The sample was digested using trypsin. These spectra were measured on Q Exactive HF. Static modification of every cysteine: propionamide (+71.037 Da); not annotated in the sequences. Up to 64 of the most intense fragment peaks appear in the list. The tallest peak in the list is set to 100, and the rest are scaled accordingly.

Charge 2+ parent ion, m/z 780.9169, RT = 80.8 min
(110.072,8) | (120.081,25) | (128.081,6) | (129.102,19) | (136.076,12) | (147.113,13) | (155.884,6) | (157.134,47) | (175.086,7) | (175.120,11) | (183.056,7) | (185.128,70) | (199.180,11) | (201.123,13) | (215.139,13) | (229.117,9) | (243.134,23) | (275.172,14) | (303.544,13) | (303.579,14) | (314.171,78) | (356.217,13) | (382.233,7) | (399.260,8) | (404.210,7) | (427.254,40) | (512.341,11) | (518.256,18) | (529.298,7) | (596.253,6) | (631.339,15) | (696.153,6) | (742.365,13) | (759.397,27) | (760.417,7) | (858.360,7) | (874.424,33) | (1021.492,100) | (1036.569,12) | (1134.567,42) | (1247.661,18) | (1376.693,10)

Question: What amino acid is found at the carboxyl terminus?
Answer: K, lysine.

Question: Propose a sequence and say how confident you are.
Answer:
1. ALELLFDQLNEGAK: 99%

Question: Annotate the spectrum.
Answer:
y1 147.113
y3 275.172
y4 404.210
y5 518.256
y6 631.339
y7 759.397
y8 874.424
y9 1021.492
y10 1134.567
y11 1247.661
y12 1376.693
b2 185.128
b3 314.171
b4 427.254
y1-H2O 129.102
y2-NH3 201.123
y7-NH3 742.365
a2 157.134
a4 399.260
int. LE-CO 215.139
int. LE 243.134
int. LEL 356.217
immonium F 120.081

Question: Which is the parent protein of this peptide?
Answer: Protein-L-isoaspartate(D-aspartate) O-methyltransferase (PCMT1, P15246), residues 68 to 81.

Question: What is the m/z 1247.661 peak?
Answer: m/z 1247.661 represents y11, namely the last 11 residues (LLFDQLNEGAK), charge 1+.

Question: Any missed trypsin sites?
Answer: Missed cleavages: none.